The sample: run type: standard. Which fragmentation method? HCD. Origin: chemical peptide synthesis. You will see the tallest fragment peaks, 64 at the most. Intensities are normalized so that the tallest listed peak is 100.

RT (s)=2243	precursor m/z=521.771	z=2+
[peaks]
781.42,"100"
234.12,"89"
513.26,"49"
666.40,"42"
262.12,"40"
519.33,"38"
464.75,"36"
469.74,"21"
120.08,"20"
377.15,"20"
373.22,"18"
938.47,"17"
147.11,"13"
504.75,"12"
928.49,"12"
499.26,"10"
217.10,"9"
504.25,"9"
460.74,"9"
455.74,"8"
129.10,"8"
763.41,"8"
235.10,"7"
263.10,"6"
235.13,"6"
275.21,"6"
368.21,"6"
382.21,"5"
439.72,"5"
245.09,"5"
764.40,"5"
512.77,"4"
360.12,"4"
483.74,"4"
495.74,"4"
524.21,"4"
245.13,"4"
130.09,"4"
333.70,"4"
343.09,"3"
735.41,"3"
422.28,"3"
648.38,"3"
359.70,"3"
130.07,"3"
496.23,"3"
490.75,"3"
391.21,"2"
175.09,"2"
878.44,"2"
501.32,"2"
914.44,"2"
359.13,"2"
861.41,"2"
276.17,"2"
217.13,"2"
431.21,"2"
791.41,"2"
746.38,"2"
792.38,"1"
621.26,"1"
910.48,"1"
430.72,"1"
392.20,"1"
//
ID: NFDFPFKK (prob. 99%)
Monoisotopic mass: 1041.5284 Da | Stretches of unproven order: none
Peak assignments:
  120.08 immonium F
  129.10 y1-H2O+
  130.09 y1-NH3+
  147.11 y1+
  217.13 internal-FP-CO
  234.12 a2+
  245.09 b2-NH3+
  245.13 internal-FP
  262.12 b2+
  275.21 y2+
  276.17 internal-FK
  333.70 y5++
  359.13 b3-H2O+
  360.12 b3-NH3+
  373.22 internal-PFK
  377.15 b3+
  382.21 y6-H2O++
  391.21 y6++
  392.20 internal-FPF
  422.28 y3+
  455.74 y7-H2O++
  464.75 y7++
  501.32 y4-H2O+
  512.77 parent-H2O++
  513.26 parent-NH3++
  519.33 y4+
  524.21 b4+
  621.26 b5+
  666.40 y5+
  763.41 y6-H2O+
  764.40 y6-NH3+
  781.42 y6+
  910.48 y7-H2O+
  928.49 y7+